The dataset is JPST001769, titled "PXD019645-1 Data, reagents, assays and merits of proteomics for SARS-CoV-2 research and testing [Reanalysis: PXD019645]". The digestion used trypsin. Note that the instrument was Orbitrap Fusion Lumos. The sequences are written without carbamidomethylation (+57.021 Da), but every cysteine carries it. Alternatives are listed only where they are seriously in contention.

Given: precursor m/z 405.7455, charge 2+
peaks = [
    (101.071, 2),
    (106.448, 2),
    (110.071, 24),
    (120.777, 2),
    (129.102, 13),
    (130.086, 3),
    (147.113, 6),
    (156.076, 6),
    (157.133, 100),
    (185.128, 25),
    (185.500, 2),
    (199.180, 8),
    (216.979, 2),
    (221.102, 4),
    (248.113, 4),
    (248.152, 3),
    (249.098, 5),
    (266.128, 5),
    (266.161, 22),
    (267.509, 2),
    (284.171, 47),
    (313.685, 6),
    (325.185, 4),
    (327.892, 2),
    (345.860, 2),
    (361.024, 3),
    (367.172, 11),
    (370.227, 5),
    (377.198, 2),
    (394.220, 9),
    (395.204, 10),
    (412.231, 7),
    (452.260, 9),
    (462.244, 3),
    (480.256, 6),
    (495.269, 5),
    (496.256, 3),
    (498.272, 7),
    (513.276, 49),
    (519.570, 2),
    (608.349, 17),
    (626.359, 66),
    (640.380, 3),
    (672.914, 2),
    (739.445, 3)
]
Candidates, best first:
- ALLTQHK (confidence 0.99)
Modified residues: none
Theoretical neutral mass: 809.4759 Da
Precursor mass error: +0.6 ppm
Share of listed intensity explained: 84%
Cleavages seen: 6 of 6
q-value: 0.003
Neutral mass: 809.476 Da
Residues the ladder does not order: none
Peaks accounted for: 101.071: imm Q, 110.071: imm H, 129.102: y1-H2O+, 130.086: y1-NH3+, 147.113: y1+, 157.133: a2+, 185.128: b2+, 266.161: y2-H2O+, 284.171: y2+, 313.685: y5++, 367.172: internal-TQH, 370.227: y6++, 394.220: y3-H2O+, 395.204: y3-NH3+, 412.231: y3+, 480.256: internal-LTQH, 495.269: y4-H2O+, 496.256: y4-NH3+, 513.276: y4+, 608.349: y5-H2O+, 626.359: y5+, 739.445: y6+